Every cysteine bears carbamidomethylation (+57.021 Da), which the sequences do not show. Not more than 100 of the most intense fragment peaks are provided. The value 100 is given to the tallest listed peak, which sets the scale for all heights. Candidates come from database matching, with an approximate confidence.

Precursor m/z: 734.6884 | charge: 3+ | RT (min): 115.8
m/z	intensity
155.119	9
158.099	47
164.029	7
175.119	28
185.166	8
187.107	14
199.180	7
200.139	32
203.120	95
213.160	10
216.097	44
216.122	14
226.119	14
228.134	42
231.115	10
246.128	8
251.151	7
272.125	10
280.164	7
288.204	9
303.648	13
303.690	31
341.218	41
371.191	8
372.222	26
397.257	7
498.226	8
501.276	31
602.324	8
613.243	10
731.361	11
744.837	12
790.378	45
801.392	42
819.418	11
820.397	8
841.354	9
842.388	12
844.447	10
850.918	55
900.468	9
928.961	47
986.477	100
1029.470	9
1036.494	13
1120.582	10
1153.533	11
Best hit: MVDGVVLVVDAYEGTMPQTR, carrying a sodium ion in place of a proton (+21.982 Da) at an undetermined site (prob. 90%)
Source protein: Large ribosomal subunit assembly factor BipA (typA, A0AAX1JZJ9) | Location: 94-113 | Protein's organism: Streptococcus mutans
Labelled peaks:
m/z 175.12: y1
m/z 185.17: internal-VL-CO
m/z 203.12: a2
m/z 213.16: internal-VL
m/z 226.12: internal-PQ
m/z 231.12: b2
m/z 272.13: internal-VDG
m/z 371.19: internal-VDGV
m/z 501.28: y4
m/z 744.84: y13++
m/z 790.38: y7
m/z 801.39: y14++
m/z 850.92: y15++
m/z 900.47: y16++
m/z 928.96: y17++
m/z 986.48: y18++
m/z 1120.58: b11
m/z 1153.53: y10

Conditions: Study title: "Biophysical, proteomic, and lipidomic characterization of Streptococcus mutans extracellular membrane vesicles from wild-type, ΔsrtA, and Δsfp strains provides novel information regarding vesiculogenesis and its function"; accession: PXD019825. The sample originates from Streptococcus mutans serotype C. Conditions of this sample: material: cytoplasmic membrane; medium: Terleckyj defined medium; genotype: wild type. Proteolytic enzyme: trypsin. MS/MS acquired on Q Exactive HF.